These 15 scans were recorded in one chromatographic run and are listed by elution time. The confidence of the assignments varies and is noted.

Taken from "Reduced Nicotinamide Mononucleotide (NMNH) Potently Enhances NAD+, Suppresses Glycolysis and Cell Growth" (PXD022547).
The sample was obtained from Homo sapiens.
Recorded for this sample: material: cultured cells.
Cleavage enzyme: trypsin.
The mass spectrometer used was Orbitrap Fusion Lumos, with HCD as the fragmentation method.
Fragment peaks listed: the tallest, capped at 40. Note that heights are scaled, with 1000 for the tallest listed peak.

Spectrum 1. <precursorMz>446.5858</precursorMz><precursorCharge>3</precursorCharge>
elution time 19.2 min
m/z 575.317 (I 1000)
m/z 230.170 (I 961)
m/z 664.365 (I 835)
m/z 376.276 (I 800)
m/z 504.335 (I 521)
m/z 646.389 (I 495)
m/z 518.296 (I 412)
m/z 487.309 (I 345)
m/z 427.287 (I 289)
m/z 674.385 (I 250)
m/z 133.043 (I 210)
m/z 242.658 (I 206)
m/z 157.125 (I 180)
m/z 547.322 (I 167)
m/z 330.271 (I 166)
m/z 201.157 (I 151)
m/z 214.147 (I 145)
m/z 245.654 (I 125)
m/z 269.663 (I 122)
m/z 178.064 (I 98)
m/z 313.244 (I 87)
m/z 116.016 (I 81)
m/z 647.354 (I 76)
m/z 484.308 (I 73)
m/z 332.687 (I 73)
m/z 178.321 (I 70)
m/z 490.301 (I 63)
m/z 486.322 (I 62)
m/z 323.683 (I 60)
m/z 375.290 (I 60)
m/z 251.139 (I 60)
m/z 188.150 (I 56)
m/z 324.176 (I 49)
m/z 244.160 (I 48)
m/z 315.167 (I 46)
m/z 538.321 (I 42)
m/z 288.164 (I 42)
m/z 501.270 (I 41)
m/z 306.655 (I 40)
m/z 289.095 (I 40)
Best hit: K(tmt)C(cam)GVC(cam)QK(tmt) 70%
Interpreted peaks: y1 = 376.276, y2 = 504.335, y3 = 664.365, y3^2+ = 332.687, b2 = 518.296, b3 = 575.317, b3^2+ = 288.164, b4 = 674.385, y2-H2O = 486.322, y2-NH3 = 487.309, y2-NH3^2+ = 244.160, y3-NH3^2+ = 324.176, b2-NH3 = 501.270, b2-NH3^2+ = 251.139, a1 = 330.271, a2 = 490.301, a3 = 547.322, a4 = 646.389, internal-C(cam)Q = 289.095, Imm-C(cam) = 133.043, tag ion = 230.170

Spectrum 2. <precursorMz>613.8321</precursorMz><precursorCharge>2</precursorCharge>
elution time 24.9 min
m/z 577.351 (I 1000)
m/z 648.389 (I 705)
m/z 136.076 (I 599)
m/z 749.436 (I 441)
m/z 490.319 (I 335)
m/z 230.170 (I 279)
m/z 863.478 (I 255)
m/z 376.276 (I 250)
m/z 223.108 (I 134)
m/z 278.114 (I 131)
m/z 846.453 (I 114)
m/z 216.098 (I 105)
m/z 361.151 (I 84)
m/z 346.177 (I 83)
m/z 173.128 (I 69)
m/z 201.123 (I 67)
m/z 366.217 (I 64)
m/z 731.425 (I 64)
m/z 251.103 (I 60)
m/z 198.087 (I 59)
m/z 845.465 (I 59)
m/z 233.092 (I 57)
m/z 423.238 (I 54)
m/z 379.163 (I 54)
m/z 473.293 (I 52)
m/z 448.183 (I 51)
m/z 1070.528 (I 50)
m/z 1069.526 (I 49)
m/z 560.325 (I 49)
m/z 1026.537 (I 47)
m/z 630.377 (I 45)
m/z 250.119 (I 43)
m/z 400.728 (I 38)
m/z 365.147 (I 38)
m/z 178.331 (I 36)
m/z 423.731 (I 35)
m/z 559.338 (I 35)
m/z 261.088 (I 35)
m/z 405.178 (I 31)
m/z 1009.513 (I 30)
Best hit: LSYNTASNK(tmt) 99%
Intensity explained: 95%
From protein: Large ribosomal subunit protein eL34 (RPL34, P49207)
Interpreted peaks: y1 = 376.276, y2 = 490.319, y3 = 577.351, y4 = 648.389, y5 = 749.436, y6 = 863.478, y7 = 1026.537, b2 = 201.123, y2-NH3 = 473.293, y3-H2O = 559.338, y3-NH3 = 560.325, y4-H2O = 630.377, y5-H2O = 731.425, y5-H2O^2+ = 366.217, y6-H2O = 845.465, y6-NH3 = 846.453, y6-H2O^2+ = 423.238, y6-NH3^2+ = 423.731, y7-NH3 = 1009.513, b3-H2O = 346.177, a2 = 173.128, internal-NT-H2O = 198.087, internal-NT = 216.098, internal-SY-CO = 223.108, internal-SY-H2O = 233.092, internal-YN-CO = 250.119, internal-SY = 251.103, internal-YN = 278.114, internal-YNT-H2O = 361.151, internal-SYN = 365.147, internal-YNT = 379.163, Imm-Y = 136.076, tag ion = 230.170

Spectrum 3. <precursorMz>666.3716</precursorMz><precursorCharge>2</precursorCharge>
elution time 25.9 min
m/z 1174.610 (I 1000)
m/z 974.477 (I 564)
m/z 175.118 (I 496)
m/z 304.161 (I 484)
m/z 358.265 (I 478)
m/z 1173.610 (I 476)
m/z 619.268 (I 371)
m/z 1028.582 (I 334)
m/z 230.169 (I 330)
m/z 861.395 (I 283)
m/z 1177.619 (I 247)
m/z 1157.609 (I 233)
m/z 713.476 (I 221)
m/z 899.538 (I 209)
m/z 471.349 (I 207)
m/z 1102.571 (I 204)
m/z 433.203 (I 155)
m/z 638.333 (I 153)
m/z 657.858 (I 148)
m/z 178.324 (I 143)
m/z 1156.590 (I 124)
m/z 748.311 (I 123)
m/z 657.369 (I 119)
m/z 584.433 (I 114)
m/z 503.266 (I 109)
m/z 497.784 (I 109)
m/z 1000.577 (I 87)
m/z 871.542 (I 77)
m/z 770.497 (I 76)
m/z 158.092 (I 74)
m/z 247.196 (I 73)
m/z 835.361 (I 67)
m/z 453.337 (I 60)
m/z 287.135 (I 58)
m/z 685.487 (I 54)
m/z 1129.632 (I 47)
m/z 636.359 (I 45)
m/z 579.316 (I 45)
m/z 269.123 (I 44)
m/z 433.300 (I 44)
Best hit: (tmt)-KLLEGEEER 95%
Intensity explained: 61%
Interpreted peaks: y1 = 175.118, y2 = 304.161, y3 = 433.203, y5 = 619.268, y6 = 748.311, y7 = 861.395, y8 = 974.477, b1 = 358.265, b2 = 471.349, b3 = 584.433, b4 = 713.476, b5 = 770.497, b6 = 899.538, b7 = 1028.582, b8^2+ = 579.316, y1-NH3 = 158.092, y2-NH3 = 287.135, b2-H2O = 453.337, a6 = 871.542, parent-H2O^2+ = 657.369, parent-NH3^2+ = 657.858, tag ion = 230.169

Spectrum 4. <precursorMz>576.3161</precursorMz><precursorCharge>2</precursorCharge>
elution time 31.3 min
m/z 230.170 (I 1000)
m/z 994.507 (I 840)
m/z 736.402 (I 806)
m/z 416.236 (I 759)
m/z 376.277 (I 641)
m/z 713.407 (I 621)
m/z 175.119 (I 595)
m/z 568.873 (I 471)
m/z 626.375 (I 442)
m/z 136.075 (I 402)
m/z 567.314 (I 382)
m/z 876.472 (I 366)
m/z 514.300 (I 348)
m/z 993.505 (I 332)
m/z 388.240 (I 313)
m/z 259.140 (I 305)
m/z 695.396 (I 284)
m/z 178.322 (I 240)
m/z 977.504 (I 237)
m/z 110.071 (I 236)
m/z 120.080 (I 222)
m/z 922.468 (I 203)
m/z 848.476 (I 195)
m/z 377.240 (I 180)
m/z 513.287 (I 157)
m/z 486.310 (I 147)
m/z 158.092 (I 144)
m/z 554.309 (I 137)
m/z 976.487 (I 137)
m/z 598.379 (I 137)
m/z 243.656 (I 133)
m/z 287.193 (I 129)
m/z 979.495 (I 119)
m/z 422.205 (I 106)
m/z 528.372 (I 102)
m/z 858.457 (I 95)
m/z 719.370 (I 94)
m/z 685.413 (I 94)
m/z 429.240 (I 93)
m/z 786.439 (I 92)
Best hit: (tmt)-GEPLSYTR 99%
Intensity explained: 60%
From protein: Transferrin receptor protein 1 (TFRC, P02786)
Interpreted peaks: y1 = 175.119, y6 = 736.402, b1 = 287.193, b2 = 416.236, b3 = 513.287, b4 = 626.375, b5 = 713.407, b6 = 876.472, y1-NH3 = 158.092, y2-NH3 = 259.140, y3-NH3 = 422.205, y6-NH3 = 719.370, b5-H2O = 695.396, b6-H2O = 858.457, a2 = 388.240, a4 = 598.379, a5 = 685.413, a6 = 848.476, parent-H2O^2+ = 567.314, Imm-Y = 136.075, tag ion = 230.170

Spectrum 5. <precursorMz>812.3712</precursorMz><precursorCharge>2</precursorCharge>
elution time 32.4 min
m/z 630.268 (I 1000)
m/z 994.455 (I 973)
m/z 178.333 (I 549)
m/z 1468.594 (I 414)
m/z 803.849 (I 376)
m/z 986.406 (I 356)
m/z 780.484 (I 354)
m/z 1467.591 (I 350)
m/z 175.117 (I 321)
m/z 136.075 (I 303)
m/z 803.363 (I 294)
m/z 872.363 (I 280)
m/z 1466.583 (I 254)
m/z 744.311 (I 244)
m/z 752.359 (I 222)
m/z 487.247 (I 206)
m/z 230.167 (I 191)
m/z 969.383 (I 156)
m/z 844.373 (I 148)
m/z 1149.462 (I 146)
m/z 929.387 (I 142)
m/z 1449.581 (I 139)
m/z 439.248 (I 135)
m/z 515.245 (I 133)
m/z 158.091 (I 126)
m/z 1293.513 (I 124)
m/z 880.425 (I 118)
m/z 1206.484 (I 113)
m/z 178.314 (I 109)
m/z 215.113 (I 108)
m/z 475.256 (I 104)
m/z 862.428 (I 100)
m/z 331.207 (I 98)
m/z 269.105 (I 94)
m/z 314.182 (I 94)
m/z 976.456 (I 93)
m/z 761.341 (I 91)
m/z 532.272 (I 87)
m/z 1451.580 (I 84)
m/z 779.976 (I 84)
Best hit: (tmt)-D(-h2o)GMDNQGGYGSVGR 80%
Interpreted peaks: y1 = 175.117, y3 = 331.207, y5 = 475.256, y8 = 752.359, y9 = 880.425, y10 = 994.455, b3 = 515.245, b4 = 630.268, b5 = 744.311, b6 = 872.363, b7 = 929.387, b8 = 986.406, b9 = 1149.462, b10 = 1206.484, b11 = 1293.513, b13 = 1449.581, y1-NH3 = 158.091, y2-NH3 = 215.113, y3-NH3 = 314.182, y10-H2O = 976.456, b8-NH3 = 969.383, a3 = 487.247, a6 = 844.373, parent-H2O^2+ = 803.363, parent-NH3^2+ = 803.849, Imm-Y = 136.075, tag ion = 230.167

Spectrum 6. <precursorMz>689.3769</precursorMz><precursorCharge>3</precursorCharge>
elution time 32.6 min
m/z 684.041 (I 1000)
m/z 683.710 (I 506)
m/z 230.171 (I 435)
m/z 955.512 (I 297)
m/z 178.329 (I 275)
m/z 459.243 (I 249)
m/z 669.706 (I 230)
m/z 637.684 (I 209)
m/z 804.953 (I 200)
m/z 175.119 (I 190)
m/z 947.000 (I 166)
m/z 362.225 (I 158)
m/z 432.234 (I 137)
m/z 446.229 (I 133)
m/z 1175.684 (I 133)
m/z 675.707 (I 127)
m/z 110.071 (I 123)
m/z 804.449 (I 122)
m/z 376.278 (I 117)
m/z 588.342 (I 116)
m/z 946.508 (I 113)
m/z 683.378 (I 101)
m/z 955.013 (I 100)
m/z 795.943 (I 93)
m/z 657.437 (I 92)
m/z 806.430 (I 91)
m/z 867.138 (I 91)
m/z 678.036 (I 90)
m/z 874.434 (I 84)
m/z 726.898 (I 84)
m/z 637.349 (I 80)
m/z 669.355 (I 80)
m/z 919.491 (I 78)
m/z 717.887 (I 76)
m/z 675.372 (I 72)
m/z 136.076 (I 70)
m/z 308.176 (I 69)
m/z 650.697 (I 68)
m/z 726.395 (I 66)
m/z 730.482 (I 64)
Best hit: (tmt)-GGN(deam)RFEPYANPTK(tmt)R 70%
Interpreted peaks: y1 = 175.119, y4 = 730.482, y8 = 1175.684, y8^2+ = 588.342, y10^2+ = 726.395, y11^2+ = 804.449, b3 = 459.243, b4^2+ = 308.176, b6^2+ = 446.229, b13^2+ = 946.508, y10-NH3^2+ = 717.887, y11-NH3^2+ = 795.943, b6-NH3 = 874.434, parent-H2O^3+ = 683.378, parent-NH3^3+ = 683.710, Imm-Y = 136.076, tag ion = 230.171, parent-NH3^3+ isotope = 684.041, y10^2+ isotope = 726.898, y11^2+ isotope = 804.953

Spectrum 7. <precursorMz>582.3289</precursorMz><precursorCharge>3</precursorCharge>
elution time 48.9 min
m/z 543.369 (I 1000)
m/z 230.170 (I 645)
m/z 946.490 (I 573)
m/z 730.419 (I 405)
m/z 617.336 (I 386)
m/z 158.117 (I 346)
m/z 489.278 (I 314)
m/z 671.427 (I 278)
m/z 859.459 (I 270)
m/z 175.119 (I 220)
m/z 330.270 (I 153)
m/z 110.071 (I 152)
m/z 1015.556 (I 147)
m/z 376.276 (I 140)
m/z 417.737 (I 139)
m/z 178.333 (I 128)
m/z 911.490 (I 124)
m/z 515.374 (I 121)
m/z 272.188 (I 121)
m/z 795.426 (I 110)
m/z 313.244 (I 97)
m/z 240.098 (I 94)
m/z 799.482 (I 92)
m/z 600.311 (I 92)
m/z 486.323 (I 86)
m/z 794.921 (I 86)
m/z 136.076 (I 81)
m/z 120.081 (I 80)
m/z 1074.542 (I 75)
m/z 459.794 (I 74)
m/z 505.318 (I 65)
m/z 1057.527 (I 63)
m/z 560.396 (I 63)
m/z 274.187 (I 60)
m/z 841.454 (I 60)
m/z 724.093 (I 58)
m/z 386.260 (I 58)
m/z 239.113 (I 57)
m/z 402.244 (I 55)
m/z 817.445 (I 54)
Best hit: (tmt)-LK(lac)QQSELQSQVR 75%
Interpreted peaks: y1 = 175.119, y2 = 274.187, y3 = 402.244, y4 = 489.278, y5 = 617.336, y6 = 730.419, y7 = 859.459, y8 = 946.490, y9 = 1074.542, b2 = 543.369, b2^2+ = 272.188, b3 = 671.427, b4 = 799.482, b6 = 1015.556, y5-NH3 = 600.311, y7-H2O = 841.454, y9-NH3 = 1057.527, a2 = 515.374, tag ion = 230.170

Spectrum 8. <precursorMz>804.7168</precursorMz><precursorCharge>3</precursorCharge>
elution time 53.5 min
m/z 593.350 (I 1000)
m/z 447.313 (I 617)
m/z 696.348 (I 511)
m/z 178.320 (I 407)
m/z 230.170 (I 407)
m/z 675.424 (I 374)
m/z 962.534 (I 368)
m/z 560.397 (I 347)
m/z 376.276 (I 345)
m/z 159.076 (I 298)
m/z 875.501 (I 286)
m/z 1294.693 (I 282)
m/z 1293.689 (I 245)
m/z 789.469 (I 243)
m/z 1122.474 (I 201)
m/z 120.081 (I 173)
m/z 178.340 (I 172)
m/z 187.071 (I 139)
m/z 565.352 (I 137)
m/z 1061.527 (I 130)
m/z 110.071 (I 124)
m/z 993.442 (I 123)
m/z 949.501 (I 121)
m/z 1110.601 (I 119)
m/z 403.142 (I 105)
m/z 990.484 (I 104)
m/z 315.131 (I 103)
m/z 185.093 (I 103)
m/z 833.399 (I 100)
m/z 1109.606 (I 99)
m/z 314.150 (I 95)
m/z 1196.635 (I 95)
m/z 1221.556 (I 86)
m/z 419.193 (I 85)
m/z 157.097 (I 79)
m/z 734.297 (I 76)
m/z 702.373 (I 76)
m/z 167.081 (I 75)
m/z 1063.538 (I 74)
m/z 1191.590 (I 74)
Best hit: (tmt)-YK(lac)PVC(cam)NQVEC(cam)HPYFNR 75%
Interpreted peaks: y5 = 696.348, y6 = 833.399, y7 = 993.442, y8 = 1122.474, y9 = 1221.556, b2 = 593.350, b4 = 789.469, b5 = 949.501, b6 = 1063.538, b7 = 1191.590, a2 = 565.352, internal-C(cam)NQ = 403.142, Imm-H = 110.071, Imm-F = 120.081, tag ion = 230.170

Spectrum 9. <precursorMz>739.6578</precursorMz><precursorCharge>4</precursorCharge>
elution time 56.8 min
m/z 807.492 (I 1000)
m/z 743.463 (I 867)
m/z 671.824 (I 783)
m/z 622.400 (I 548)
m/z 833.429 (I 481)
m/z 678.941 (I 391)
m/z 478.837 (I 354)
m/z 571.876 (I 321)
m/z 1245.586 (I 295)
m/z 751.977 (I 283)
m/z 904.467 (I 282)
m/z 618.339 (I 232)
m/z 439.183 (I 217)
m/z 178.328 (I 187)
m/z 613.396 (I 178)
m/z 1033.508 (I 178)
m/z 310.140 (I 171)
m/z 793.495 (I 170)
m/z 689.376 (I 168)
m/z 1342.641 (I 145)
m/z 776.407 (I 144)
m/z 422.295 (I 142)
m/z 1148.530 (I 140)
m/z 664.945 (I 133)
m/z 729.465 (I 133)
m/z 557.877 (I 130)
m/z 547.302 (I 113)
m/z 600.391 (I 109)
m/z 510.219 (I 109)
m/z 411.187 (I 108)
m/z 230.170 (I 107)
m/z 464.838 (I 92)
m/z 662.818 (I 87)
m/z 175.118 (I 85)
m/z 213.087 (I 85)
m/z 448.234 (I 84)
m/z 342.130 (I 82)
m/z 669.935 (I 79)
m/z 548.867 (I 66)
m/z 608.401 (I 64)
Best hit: (tmt)-KK(tmt)QIWTLEQPPDEAGSAAVC(cam)LR 85%; alternatively K(tmt)K(tmt)QIWTLEQPPDEAGSAAVC(cam)LR 15%
Same sequence; the site is what is uncertain.
Intensity explained: 84%
From protein: Fascin (FSCN1, Q16658)
Interpreted peaks, assuming the first: y1 = 175.118, y3 = 448.234, y4 = 547.302, y5 = 618.339, y6 = 689.376, y7 = 776.407, y8 = 833.429, y9 = 904.467, y10 = 1033.508, y11 = 1148.530, y12 = 1245.586, y13 = 1342.641, y13^2+ = 671.824, b3^2+ = 422.295, b4^2+ = 478.837, b5^2+ = 571.876, b6^2+ = 622.400, b7^2+ = 678.941, b8^2+ = 743.463, b9^2+ = 807.492, y13-H2O^2+ = 662.818, b6-H2O^2+ = 613.396, b7-H2O^2+ = 669.935, internal-PD = 213.087, internal-PPD = 310.140, internal-PDE = 342.130, internal-PPDE = 439.183, internal-PPDEA = 510.219, tag ion = 230.170

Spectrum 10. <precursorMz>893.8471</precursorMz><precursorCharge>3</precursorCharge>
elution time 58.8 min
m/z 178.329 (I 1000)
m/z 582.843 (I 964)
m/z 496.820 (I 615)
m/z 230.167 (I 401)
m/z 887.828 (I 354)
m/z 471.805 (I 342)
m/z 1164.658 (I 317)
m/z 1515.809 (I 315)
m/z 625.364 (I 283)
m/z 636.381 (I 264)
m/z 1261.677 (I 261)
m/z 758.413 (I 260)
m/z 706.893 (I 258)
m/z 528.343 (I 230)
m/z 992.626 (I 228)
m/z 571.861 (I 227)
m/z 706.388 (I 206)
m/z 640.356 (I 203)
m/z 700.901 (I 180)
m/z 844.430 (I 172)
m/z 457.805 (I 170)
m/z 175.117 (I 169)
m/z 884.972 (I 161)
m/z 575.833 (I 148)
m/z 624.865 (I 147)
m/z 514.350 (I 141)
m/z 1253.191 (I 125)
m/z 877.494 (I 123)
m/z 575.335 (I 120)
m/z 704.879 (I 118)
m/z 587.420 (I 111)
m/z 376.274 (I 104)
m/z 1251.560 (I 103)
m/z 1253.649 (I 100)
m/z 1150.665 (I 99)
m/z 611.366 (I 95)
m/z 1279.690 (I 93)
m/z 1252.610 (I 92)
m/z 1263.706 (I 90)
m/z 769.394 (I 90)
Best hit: (tmt)-K(tmt)INQLSEEN(deam)GDLSFK(tmt)LR 99%
Intensity explained: 57%
From protein: Nuclear mitotic apparatus protein 1 (NUMA1, Q14980)
Interpreted peaks: y1 = 175.117, y6 = 992.626, y6^2+ = 496.820, y8^2+ = 582.843, y9^2+ = 640.356, y10^2+ = 704.879, y11^2+ = 769.394, b1 = 587.420, b4^2+ = 471.805, b5^2+ = 528.343, b6^2+ = 571.861, b7^2+ = 636.381, b8^2+ = 700.901, b9 = 1515.809, b9^2+ = 758.413, b11^2+ = 844.430, b16^2+ = 1253.191, parent-H2O^3+ = 887.828, tag ion = 230.167

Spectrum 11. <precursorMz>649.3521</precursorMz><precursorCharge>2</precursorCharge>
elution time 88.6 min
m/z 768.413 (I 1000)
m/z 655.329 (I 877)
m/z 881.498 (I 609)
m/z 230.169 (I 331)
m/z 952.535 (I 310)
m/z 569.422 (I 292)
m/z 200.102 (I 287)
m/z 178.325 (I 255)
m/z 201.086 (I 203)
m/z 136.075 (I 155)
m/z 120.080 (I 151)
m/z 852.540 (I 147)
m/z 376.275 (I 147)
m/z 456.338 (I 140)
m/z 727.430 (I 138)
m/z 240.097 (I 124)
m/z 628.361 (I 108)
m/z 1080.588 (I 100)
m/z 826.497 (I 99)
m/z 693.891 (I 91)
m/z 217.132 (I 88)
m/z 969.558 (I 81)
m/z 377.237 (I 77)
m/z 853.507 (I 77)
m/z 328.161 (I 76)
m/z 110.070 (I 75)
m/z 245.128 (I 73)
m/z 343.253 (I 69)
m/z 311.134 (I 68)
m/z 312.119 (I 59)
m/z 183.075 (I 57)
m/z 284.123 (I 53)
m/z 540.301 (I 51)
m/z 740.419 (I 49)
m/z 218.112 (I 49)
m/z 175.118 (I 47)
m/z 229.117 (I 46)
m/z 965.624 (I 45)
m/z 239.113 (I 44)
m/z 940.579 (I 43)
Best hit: (tmt)-FYDLLAQQA 99%
Intensity explained: 66%
From protein: Nucleoporin Nup37 (NUP37, Q8NFH4)
Interpreted peaks: y2 = 218.112, b1 = 377.237, b2 = 540.301, b3 = 655.329, b4 = 768.413, b5 = 881.498, b6 = 952.535, b7 = 1080.588, y2-H2O = 200.102, y2-NH3 = 201.086, y3-H2O = 328.161, a4 = 740.419, a5 = 853.507, internal-DL = 229.117, Imm-F = 120.080, Imm-Y = 136.075, tag ion = 230.169

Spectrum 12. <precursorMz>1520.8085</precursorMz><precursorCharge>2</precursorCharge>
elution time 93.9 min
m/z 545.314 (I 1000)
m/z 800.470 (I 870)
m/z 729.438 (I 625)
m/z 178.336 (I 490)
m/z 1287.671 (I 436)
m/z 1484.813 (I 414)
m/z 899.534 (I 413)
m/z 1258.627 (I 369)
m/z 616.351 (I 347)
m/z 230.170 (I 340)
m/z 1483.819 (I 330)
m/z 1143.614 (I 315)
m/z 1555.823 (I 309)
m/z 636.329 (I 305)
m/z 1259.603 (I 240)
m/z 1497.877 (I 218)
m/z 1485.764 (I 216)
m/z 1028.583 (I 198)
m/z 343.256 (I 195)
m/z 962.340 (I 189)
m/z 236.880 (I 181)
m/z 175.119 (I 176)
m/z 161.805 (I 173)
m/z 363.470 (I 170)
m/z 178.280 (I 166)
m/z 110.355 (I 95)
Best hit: (tmt)-LSDALAVEDDQVAPVPLNVVETSSSVR selected as M+1 99%
Intensity explained: 75%
From protein: Kinectin (KTN1, Q86UP2)
Interpreted peaks: y1 = 175.119, y6 = 636.329, y12 = 1287.671, y14 = 1483.819, b1 = 343.256, b3 = 545.314, b4 = 616.351, b5 = 729.438, b6 = 800.470, b7 = 899.534, b8 = 1028.583, b9 = 1143.614, b10 = 1258.627, b12 = 1485.764, tag ion = 230.170, y14 isotope = 1484.813

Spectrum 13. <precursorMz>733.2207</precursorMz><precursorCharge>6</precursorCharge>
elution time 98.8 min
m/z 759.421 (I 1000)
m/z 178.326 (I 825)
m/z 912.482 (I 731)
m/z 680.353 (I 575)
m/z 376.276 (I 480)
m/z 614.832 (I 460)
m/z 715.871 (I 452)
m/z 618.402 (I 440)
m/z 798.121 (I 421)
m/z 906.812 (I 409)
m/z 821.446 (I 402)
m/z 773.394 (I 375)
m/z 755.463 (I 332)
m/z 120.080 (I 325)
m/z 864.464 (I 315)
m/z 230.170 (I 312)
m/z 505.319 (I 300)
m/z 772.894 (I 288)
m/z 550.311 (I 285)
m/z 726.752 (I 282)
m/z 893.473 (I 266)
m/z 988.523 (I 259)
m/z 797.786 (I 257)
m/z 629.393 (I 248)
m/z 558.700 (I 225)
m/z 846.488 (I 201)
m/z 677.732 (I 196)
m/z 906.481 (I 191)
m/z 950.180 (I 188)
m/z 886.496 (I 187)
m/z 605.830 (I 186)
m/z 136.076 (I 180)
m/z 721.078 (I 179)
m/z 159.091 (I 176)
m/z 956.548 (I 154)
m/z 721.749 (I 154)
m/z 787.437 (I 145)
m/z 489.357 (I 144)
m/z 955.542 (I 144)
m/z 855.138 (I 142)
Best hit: (tmt)-IFLQDIK(tmt)K(tmt)PDC(cam)DDWESGLNAMEC(cam)ALHLEK(tmt) selected as M+2 98%
Intensity explained: 68%
From protein: Ferritin heavy chain (FTH1, P02794)
Interpreted peaks: y1 = 376.276, y2 = 505.319, y3 = 618.402, y4 = 755.463, y7^2+ = 550.311, y8^2+ = 614.832, y9^2+ = 680.353, y10^2+ = 715.871, y11^2+ = 772.894, b5 = 846.488, b8^3+ = 558.700, b10^3+ = 629.393, b12^3+ = 721.078, b13^3+ = 759.421, b14^3+ = 821.446, b15^3+ = 864.464, b16^3+ = 893.473, b17^3+ = 912.482, b18^3+ = 950.180, y8-H2O^2+ = 605.830, Imm-F = 120.080, Imm-W = 159.091, tag ion = 230.170, y11^2+ isotope = 773.394

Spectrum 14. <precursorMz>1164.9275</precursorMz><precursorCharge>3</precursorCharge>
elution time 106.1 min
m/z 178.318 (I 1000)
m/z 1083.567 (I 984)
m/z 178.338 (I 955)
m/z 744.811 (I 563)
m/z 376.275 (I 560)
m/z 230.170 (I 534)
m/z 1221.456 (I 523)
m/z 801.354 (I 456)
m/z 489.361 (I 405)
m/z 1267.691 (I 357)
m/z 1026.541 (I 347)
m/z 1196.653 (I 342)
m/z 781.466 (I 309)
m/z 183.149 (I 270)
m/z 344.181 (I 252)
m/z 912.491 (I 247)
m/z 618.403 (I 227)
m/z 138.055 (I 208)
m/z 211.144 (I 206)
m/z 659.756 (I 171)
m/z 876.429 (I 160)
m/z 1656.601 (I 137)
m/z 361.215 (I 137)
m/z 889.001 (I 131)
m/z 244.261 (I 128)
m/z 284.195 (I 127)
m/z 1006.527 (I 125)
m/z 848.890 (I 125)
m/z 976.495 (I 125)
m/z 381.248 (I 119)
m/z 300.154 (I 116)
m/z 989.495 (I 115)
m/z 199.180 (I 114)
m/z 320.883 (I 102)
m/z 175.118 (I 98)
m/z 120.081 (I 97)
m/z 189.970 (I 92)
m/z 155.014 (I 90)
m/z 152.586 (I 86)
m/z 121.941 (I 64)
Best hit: SANYC(cam)HTSQGDPIGLILLGEVALGNMYELK(tmt) 90%
Intensity explained: 60%
From protein: Poly [ADP-ribose] polymerase 1 (PARP1, P09874)
Interpreted peaks: y1 = 376.275, y2 = 489.361, y3 = 618.403, y4 = 781.466, y6 = 1026.541, y7 = 1083.567, y8 = 1196.653, y9 = 1267.691, b11 = 1221.456, b12^2+ = 659.756, b14^2+ = 744.811, b15^2+ = 801.354, b16-H2O^2+ = 848.890, internal-PI-CO = 183.149, internal-PI = 211.144, internal-IGL = 284.195, internal-LGE = 300.154, internal-PIGL = 381.248, tag ion = 230.170

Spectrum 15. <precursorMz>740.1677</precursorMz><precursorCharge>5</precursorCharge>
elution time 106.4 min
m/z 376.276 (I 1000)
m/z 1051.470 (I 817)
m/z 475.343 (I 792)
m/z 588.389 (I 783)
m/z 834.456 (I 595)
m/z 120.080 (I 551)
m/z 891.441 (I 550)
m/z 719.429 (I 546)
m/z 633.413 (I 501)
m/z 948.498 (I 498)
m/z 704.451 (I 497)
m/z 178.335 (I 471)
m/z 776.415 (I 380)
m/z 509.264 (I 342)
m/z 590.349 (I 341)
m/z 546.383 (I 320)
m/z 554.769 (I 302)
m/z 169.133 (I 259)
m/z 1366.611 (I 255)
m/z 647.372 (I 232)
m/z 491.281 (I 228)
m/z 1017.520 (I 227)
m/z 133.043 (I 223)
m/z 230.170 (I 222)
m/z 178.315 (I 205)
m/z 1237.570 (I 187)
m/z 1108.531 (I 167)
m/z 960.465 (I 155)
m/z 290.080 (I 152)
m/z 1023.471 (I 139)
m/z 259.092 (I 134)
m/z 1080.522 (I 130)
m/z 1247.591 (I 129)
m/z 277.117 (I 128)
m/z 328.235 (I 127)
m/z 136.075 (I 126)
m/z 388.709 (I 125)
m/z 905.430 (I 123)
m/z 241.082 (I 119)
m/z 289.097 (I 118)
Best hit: (tmt)-FNVGEDC(cam)PVFDGLFEFC(cam)QLSTGGSVASAVK(tmt) selected as M+1 90%
Intensity explained: 54%
From protein: Histone deacetylase 1 (HDAC1, Q13547)
Interpreted peaks: y1 = 376.276, y2 = 475.343, y3 = 546.383, y4 = 633.413, y5 = 704.451, b2 = 491.281, b3 = 590.349, b4 = 647.372, b5 = 776.415, b6 = 891.441, b7 = 1051.470, b9 = 1247.591, a7 = 1023.471, internal-FE = 277.117, internal-C(cam)Q = 289.097, Imm-F = 120.080, Imm-C(cam) = 133.043, tag ion = 230.170